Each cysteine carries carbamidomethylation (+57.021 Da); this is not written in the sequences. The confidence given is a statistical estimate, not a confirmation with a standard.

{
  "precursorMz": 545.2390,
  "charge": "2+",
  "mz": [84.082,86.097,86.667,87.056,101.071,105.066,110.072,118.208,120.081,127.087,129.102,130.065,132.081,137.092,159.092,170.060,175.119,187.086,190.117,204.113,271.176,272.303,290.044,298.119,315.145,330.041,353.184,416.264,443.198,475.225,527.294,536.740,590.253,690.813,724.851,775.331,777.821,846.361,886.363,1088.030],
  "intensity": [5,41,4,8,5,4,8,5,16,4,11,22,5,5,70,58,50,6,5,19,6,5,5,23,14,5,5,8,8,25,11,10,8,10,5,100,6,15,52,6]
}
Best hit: WQGQDGQDR (prob. 99%)
Chemical formula: C44H64N16O17 | Theoretical neutral mass: 1088.4635 Da | Error: -0.1 ppm | Bonds covered: 4 of 8 | Organism: Pseudomonas aeruginosa | Order taken from the database: W1-Q2, G3-Q4, G6-D8
Fragment annotation: 175.119: y1 +R, 475.225: y4 +GQD, 590.253: y5 +D, 775.331: y7 +GQ, 315.145: b2 +WQ, 886.363: y8-NH3, 443.198: y8-H2O^2, 298.119: b2-NH3, 101.071: imm. Q, 159.092: imm. W

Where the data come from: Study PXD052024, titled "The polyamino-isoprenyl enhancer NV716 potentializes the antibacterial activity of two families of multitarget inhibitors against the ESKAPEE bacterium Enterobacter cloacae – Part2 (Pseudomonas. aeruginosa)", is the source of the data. Origin (species): Pseudomonas aeruginosa BWHPSA046. Recorded for this sample: strain: PAO1; material: total cell lysate; extract: streptavidin enrichment of desthiobiotin-clicked proteins. Peptides were generated by digestion with trypsin. For these measurements the instrument was Q Exactive Plus. These are deconvoluted peaks, so an ion of higher charge, the precursor included, can appear at its 1+ m/z.